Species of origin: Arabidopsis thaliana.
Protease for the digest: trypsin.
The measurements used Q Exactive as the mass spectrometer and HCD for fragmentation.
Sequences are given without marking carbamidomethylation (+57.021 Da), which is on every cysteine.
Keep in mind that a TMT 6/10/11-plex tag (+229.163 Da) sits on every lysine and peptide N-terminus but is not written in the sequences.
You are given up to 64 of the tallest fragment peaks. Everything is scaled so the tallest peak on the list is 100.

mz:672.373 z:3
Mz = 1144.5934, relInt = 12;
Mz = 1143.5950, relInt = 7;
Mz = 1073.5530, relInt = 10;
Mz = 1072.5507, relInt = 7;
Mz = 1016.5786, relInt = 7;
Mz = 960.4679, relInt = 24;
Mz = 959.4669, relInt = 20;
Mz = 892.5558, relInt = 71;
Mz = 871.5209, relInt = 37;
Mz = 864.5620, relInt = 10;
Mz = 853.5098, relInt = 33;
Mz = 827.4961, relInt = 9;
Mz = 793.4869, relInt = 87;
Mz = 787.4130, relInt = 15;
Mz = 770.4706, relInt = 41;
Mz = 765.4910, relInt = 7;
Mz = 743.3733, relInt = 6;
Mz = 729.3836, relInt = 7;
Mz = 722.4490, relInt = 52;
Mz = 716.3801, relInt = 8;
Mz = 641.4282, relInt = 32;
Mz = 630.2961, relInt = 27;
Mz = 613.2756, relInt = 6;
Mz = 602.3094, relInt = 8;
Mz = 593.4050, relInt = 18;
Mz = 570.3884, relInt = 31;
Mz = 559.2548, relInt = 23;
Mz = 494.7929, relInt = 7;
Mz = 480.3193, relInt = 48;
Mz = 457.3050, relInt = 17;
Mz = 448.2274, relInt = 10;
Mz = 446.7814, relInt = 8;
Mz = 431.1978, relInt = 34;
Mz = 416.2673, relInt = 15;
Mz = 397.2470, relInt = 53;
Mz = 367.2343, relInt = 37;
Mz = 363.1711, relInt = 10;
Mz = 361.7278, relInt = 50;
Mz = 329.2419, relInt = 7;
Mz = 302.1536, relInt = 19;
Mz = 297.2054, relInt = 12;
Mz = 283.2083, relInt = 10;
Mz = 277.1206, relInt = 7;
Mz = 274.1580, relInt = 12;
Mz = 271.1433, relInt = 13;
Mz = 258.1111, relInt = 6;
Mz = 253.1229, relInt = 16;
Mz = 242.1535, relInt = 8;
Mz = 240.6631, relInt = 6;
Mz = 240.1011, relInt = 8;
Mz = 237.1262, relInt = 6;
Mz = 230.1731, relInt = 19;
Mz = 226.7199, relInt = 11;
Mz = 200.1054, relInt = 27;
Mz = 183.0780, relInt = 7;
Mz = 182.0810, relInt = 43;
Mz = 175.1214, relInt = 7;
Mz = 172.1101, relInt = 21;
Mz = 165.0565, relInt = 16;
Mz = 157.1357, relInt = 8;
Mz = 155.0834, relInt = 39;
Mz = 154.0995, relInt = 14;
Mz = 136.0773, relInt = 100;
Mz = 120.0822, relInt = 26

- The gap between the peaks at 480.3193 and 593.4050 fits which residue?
  The distance between the peaks is 113.0857, which fits the residue mass of leucine or isoleucine (L/I), 113.0841.

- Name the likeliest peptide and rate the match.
  HILEAVPGFEQAIQAY - almost certain

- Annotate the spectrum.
  immonium Y (136.0773), b5+ (793.4869), b6+ (892.5558), b5++ (397.2470), b4+ (722.4490), b4++ (361.7278), b2+ (480.3193), y1+ (182.0810), int. PG (155.0834), b1+ (367.2343), int. PGFE (431.1978), int. PGFEQA (630.2961), int. QA (200.1054), immonium F (120.0822), int. PGFEQ (559.2548), int. QA-CO (172.1101), cleaved tag (230.1731), int. PGF (302.1536), b3+ (593.4050), y2+ (253.1229), b3++ (297.2054), a6+ (864.5620), y3-H2O+ (363.1711), int. IQ (242.1535), b6++ (446.7814), int. EQ-H2O (240.1011), a5+ (765.4910), int. FE (277.1206), int. EQ (258.1111), b2++ (240.6631)

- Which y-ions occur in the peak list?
  y1 and y2.